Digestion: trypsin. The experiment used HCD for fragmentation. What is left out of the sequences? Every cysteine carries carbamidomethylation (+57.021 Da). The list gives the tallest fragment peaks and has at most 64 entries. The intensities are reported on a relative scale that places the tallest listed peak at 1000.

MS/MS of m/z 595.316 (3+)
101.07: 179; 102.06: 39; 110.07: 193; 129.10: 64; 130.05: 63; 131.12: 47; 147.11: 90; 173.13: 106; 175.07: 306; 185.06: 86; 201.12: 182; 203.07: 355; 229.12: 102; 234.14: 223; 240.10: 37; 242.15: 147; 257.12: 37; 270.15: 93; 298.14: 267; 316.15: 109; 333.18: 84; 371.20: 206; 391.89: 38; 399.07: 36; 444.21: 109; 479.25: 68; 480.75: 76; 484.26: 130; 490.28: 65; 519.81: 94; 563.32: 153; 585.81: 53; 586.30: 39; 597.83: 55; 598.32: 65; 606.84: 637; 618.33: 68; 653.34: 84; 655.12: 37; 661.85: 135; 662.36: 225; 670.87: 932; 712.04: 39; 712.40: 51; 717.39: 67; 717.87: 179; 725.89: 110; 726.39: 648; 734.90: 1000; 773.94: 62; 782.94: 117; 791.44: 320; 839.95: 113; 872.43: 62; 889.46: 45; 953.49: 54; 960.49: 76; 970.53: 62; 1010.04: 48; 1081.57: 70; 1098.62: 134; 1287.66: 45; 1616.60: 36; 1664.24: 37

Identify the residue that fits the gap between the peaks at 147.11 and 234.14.
Gap of 87.03 observed, consistent with residue mass 87.03 for serine (S).

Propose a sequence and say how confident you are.
DSLQQSSGRIDIIHSK (prob. 99%)

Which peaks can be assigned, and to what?
| m/z | ion |
|---|---|
| 734.90 | y13++ |
| 670.87 | y12++ |
| 726.39 | y13-NH3++ |
| 606.84 | y11++ |
| 203.07 | b2 |
| 791.44 | y14++ |
| 175.07 | a2 |
| 298.14 | b3-H2O |
| 662.36 | y12-NH3++ |
| 234.14 | y2 |
| 371.20 | y3 |
| 110.07 | imm(H) |
| 201.12 | int. SL |
| 101.07 | imm(Q) |
| 563.32 | y10++ |
| 242.15 | int. LQ |
| 725.89 | y13-H2O++ |
| 444.21 | b4 |
| 316.15 | b3 |
| 173.13 | int. SL-CO |
| 229.12 | int. ID |
| 519.81 | y9++ |
| 147.11 | y1 |
| 185.06 | b2-H2O |
| 598.32 | y11-NH3++ |
| 129.10 | y1-H2O |
| 597.83 | y11-H2O++ |
| 712.40 | y6 |
| 257.12 | int. QQ |

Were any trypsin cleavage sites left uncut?
1 altogether: after R9.

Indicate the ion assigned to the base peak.
That peak, m/z 734.90, is y13++: the last 13 residues (QQSSGRIDIIHSK), charge 2+.

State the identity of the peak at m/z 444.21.
m/z 444.21 corresponds to b4, i.e. the first 4 residues (DSLQ), charge 1+.